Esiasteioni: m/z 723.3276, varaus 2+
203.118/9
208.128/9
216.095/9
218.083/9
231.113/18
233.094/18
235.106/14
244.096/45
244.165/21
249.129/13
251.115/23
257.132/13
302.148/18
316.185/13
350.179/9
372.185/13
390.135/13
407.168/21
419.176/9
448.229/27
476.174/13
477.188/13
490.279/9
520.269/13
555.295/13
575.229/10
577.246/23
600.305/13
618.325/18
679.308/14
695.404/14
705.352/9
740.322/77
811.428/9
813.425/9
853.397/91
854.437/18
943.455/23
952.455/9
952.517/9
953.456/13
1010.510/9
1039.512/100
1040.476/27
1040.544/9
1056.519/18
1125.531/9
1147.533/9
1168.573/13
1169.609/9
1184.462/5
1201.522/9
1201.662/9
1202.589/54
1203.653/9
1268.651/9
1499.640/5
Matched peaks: {"y6": 740.322, "y7 +I": 853.397, "y8 +V": 952.455, "y9 +S": 1039.512, "y10 +Y": 1202.589, "b2 +DQ": 244.096, "b3-NH3": 390.135, "b4-H2O": 476.174, "a2": 216.095}
Assignment: DQYSVIYESGER, probability 90%
Mods: none | Formula: C62H92N16O24 | Mass error: -4.4 ppm | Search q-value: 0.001 | Organism: Oncorhynchus mykiss

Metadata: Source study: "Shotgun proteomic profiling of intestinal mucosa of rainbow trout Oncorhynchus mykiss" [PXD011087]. The sample was prepared from Oncorhynchus mykiss. Experimental condition: material: posterior intestinal mucosa; treatment: Yersinia ruckeri biotype 2 (A7959-11) bath exposure; time: 3 days post exposure; extract: FASP tryptic digest. Digest: trypsin. For these measurements the instrument was TripleTOF 5600.